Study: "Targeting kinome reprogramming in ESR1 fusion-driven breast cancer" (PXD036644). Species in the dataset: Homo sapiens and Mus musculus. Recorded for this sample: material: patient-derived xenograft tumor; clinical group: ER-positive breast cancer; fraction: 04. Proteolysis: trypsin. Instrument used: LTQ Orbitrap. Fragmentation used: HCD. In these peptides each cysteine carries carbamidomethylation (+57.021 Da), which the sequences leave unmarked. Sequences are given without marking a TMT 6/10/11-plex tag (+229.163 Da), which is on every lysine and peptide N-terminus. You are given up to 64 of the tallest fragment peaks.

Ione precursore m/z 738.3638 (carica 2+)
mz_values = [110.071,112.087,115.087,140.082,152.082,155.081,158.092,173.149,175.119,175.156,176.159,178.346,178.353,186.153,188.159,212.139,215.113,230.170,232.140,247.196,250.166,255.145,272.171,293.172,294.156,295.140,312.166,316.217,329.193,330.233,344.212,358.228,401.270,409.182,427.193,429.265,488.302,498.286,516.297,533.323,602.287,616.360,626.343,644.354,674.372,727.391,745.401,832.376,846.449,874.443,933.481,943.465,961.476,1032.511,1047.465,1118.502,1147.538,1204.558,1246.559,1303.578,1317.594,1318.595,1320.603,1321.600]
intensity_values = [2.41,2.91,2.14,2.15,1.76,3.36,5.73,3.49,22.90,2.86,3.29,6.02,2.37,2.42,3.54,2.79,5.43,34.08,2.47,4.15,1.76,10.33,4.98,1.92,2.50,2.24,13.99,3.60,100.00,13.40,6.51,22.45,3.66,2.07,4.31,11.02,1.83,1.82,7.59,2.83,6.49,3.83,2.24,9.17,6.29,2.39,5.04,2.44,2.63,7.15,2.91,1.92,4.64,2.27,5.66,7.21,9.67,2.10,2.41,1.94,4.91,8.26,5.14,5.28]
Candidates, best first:
* QASQTESADGPR | 99%
Modifications: only the fixed ones
Molecular formula: C56[13C]4H99N18[15N]O24
Mass error: -5.7 ppm
Share of listed intensity explained: 77%
Bonds covered: 11 of 11
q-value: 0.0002
From protein: KICSTOR complex protein SZT2 (SZT2, Q5T011)
Residues: 1223-1234
Organism: Homo sapiens
Precursor neutral mass: 1474.713 Da
Order not fixed by the main ion series: none
Assignments: y(1) at 175.119, y(2) at 272.171, y(3) at 329.193, y(6) at 602.287, y(8) at 832.376, y(10) at 1047.465, y(11) at 1118.502, b(1) at 358.228, b(2) at 429.265, b(3) at 516.297, b(4) at 644.354, b(5) at 745.401, b(6) at 874.443, b(7) at 961.476, b(8) at 1032.511, b(9) at 1147.538, b(10) at 1204.558, y(1)-NH3 at 158.092, y(2)-NH3 at 255.145, y(3)-NH3 at 312.166, y(4)-NH3 at 427.193, b(3)-H2O at 498.286, b(4)-H2O at 626.343, b(5)-H2O at 727.391, b(7)-H2O at 943.465, a(1) at 330.233, a(2) at 401.270, a(3) at 488.302, a(4) at 616.360, a(6) at 846.449, a(7) at 933.481, int. GP at 155.081, imm. R-NH3 at 112.087, tag ion at 230.170